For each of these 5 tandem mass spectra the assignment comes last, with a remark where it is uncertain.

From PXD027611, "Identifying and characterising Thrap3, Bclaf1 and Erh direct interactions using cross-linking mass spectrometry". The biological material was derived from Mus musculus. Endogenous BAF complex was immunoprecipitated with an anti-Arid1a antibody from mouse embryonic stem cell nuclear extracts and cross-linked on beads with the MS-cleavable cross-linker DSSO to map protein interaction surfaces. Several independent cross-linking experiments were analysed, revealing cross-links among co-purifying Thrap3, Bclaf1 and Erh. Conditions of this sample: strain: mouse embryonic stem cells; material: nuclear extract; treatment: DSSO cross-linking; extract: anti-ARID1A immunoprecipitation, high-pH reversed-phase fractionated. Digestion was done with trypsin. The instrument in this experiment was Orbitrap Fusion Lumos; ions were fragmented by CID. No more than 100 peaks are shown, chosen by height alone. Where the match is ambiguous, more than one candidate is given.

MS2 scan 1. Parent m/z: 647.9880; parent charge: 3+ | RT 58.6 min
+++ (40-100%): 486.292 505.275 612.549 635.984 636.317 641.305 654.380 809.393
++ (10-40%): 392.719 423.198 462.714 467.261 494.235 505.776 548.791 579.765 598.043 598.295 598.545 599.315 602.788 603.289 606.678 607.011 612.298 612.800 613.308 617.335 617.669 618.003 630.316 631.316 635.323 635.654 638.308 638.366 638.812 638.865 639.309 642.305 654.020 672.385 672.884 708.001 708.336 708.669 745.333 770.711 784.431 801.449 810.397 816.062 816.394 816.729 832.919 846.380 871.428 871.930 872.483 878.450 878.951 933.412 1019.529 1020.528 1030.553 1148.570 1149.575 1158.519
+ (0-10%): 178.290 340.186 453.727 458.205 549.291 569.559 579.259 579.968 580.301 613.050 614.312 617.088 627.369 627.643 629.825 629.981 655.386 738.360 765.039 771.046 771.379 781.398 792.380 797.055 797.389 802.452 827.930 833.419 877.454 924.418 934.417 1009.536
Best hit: PQMPQYTSPQPGSALSPR
Confidence: probable
Modified residues: none
Error: +0.4 ppm
Cleavages seen: 4 of 17
Organism: Mus musculus
Identified fragments: y8++ 392.719, y10++ 505.275, y10++ 13C 505.776, y11++ 548.791, y11++ 13C 549.291, y12++ 599.315, b6 745.333, y8 784.431, b7 846.380, b8 933.412, b8 13C 934.417, y10 1009.536, b10 1158.519

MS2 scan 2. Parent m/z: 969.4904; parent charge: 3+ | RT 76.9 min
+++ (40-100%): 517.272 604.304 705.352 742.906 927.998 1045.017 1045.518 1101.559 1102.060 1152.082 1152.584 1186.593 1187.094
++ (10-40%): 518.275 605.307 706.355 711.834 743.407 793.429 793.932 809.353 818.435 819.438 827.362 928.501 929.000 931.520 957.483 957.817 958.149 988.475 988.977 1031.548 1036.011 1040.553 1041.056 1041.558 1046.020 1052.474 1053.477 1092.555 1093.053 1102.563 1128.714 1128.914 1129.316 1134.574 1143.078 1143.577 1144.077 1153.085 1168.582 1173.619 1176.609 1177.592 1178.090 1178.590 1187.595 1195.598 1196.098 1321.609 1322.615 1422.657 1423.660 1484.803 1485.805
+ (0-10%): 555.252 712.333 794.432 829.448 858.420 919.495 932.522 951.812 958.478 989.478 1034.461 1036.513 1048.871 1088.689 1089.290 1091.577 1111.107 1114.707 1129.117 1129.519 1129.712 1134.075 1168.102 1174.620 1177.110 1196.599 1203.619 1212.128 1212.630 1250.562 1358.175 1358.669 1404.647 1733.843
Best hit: GGGGPSAAGGGTPQPTATPTLNQLLTSPSSAR
Confidence: secure
Modified residues: none
Error: -1.2 ppm
Cleavages seen: 13 of 31
Organism: Mus musculus
Identified fragments: y5 517.272, y5 13C 518.275, b8 555.252, y6 604.304, y6 13C 605.307, y7 705.352, y7 13C 706.355, y14++ 742.906, y14++ 13C 743.407, y15++ 793.429, y15++ 13C 793.932, y15++ 13C2 794.432, b12-H2O 809.353, y8 818.435, y8 13C 819.438, b12 827.362, y18++ 927.998, y18++ 13C 928.501, y18++ 13C2 929.000, y9 931.520, y9 13C 932.522, y20-H2O++ 1031.548, b14-H2O 1034.461, y20++ 1040.553, y20++ 13C 1041.056, y20++ 13C2 1041.558, b14 1052.474, b14 13C 1053.477, y24-NH3++ 1168.102, y11 1173.619, y11 13C 1174.620, y24++ 1176.609, y24++ 13C 1177.110, y25++ 1212.128, y25++ 13C 1212.630, b16 1250.562, b17 1321.609, b17 13C 1322.615, b18-H2O 1404.647, b18 1422.657, b18 13C 1423.660, y14 1484.803, y14 13C 1485.805, b21 1733.843

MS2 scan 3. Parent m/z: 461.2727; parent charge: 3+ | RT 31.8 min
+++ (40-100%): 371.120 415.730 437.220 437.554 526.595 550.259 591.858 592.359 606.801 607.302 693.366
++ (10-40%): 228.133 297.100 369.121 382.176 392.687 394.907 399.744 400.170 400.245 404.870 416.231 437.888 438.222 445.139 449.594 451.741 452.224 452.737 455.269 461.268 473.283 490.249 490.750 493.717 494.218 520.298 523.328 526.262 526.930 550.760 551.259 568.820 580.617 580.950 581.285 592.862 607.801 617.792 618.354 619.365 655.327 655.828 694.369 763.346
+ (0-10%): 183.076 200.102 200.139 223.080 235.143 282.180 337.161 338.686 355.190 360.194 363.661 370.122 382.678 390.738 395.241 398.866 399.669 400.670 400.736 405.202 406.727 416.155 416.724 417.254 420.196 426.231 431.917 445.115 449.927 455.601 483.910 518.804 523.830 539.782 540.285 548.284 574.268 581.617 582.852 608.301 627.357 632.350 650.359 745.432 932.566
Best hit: AQHIVTIVHHVK
Confidence: secure
Modified residues: none
Error: -2.0 ppm
Cleavages seen: 9 of 11
Organism: Mus musculus
Identified fragments: b2-NH3 183.076, b2 200.102, b3 337.161, y10+++ 394.907, y10+++ 13C 395.241, y7++ 417.254, prec-H2O+++ 455.269, prec-H2O+++ 13C 455.601, y4 520.298, y9++ 523.328, y9++ 13C 523.830, b10++ 568.820, y10-H2O++ 582.852, y10++ 591.858, y10++ 13C 592.359, y10++ 13C2 592.862, b11++ 618.354, y5 619.365, b6-H2O 632.350, b6 650.359, b7-H2O 745.432, y8 932.566

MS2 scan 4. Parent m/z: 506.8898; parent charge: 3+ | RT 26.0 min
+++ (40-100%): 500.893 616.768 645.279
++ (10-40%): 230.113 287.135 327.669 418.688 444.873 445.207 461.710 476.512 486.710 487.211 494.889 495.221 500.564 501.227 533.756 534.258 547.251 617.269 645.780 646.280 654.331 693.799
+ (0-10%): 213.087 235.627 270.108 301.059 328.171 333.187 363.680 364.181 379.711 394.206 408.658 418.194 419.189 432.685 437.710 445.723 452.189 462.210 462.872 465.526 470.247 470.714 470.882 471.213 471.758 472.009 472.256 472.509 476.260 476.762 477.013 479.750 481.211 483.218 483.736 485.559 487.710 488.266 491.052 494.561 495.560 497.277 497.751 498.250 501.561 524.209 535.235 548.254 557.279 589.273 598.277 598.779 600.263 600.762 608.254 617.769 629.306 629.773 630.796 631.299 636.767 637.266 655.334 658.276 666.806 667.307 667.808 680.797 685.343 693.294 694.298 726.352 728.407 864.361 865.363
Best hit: MAHASM(+15.99)GNRPYGPN
Confidence: favoured
Not ruled out: M(+15.99)AHASMGNRPYGPN - outside chance
Organism: Mus musculus
Identified fragments (best match): y2-NH3 213.087, y2 230.113, y3-NH3 270.108, y3 287.135, int(GNR) 328.171, b8++ 408.658, y8++ 437.710, prec-CH4SO+++ 485.559, b9++ 486.710, b9++ 13C 487.211, b9++ 13C2 487.710, prec-H2O+++ 500.893, prec-H2O+++ 13C 501.227, prec-H2O+++ 13C2 501.561, b10++ 535.235, y5 547.251, y5 13C 548.254, b11-NH3++ 608.254, b11++ 616.768, b11++ 13C 617.269, b11++ 13C2 617.769, b12-NH3++ 636.767, b12-NH3++ 13C 637.266, b12++ 645.279, b12++ 13C 645.780, b12++ 13C2 646.280, b13++ 693.799, b13++ 13C 694.298

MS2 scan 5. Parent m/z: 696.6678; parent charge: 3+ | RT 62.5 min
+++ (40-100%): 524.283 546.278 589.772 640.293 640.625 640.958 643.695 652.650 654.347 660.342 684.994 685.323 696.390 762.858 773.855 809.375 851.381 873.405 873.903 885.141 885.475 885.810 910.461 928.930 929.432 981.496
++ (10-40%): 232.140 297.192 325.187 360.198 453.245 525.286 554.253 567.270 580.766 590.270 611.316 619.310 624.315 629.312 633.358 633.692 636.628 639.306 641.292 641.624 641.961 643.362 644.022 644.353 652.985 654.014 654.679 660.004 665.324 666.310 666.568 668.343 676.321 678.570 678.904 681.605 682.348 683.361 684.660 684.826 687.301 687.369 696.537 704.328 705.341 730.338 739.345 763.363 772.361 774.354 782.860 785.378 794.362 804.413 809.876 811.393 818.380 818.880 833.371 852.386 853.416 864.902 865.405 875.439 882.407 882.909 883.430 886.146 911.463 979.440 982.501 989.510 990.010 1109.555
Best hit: GGPIQASAEVAQQGTM(+15.99)WQGR
Confidence: secure
Modified residues: oxidation on M16
Error: -1.8 ppm
Cleavages seen: 14 of 19
Organism: Mus musculus
Identified fragments: y2 232.140, a4 297.192, b4 325.187, y3 360.198, b5 453.245, b6 524.283, b6 13C 525.286, y4 546.278, y9++ 554.253, y10-H2O++ 580.766, y10++ 589.772, y10++ 13C 590.270, b7 611.316, y5-CH4SO 629.312, y11++ 639.306, b8-NH3 665.324, b8 682.348, y13-H2O++ 730.338, y13++ 739.345, y14-H2O++ 773.855, y14-H2O++ 13C 774.354, y14++ 782.860, y6 794.362, y15-H2O++ 809.375, y15-H2O++ 13C 809.876, b9 811.393, y15++ 818.380, y15++ 13C 818.880, y7-H2O 833.371, y7 851.381, y7 13C 852.386, y16-H2O++ 873.405, y16-H2O++ 13C 873.903, y16++ 882.407, y16++ 13C 882.909, b10 910.461, b10 13C 911.463, y8 979.440, b11 981.496, b11 13C 982.501, b12 1109.555